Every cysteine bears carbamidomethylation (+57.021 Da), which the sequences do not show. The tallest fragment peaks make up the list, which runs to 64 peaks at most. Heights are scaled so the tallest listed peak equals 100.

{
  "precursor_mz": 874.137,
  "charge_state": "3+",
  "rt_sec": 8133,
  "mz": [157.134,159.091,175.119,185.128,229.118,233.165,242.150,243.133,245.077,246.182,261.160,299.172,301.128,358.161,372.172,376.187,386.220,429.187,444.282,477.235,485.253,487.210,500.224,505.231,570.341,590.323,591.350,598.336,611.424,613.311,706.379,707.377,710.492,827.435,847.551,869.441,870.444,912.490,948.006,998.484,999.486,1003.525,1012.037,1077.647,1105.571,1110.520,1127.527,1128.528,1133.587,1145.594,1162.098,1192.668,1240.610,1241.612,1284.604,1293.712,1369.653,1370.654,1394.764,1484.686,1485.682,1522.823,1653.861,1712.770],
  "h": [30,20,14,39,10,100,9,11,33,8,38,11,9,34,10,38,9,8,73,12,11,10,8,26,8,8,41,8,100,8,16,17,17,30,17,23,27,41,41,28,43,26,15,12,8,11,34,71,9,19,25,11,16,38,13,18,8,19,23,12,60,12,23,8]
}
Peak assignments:
* 175.119 = y1
* 611.424 = y5
* 710.492 = y6
* 847.551 = y7
* 1077.647 = y9
* 1192.668 = y10
* 1293.712 = y11
* 1394.764 = y12
* 1522.823 = y13
* 1653.861 = y14
* 827.435 = y14++
* 912.490 = y16++
* 948.006 = y17++
* 1012.037 = y18++
* 1133.587 = y20++
* 1162.098 = y21++
* 185.128 = b2
* 598.336 = b6
* 1003.525 = y18-NH3++
* 157.134 = a2
* 570.341 = a6
* 242.150 = int. AGI
* 301.128 = int. GGW
* 429.187 = int. GGWQ
* 159.091 = Imm-W
Sequence: ALIGGWQAGIMQTTDTEHVPIIIR
Confidence in the match: 99%
Other contenders: none
Molecular formula: C117H190N32O34S | Bonds covered: 16 of 23 | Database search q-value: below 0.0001 | From protein: Cation efflux system (AcrB/AcrD/AcrF family) (acrD1, O66916) | Taxon: Aquifex aeolicus | Precursor neutral mass: 2619.389 Da

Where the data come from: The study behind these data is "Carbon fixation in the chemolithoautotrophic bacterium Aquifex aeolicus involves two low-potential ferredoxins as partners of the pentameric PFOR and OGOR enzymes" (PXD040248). The sample material stems from Aquifex aeolicus. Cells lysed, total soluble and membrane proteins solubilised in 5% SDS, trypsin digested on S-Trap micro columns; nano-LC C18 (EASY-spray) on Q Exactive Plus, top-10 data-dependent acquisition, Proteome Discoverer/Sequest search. Sample details: strain: VF5; material: cells; medium: SME mineral medium with thiosulfate under H2/CO2; time: late exponential phase; extract: total protein extract (5% SDS), S-Trap digestion. The digestion used trypsin. Fragmentation by HCD.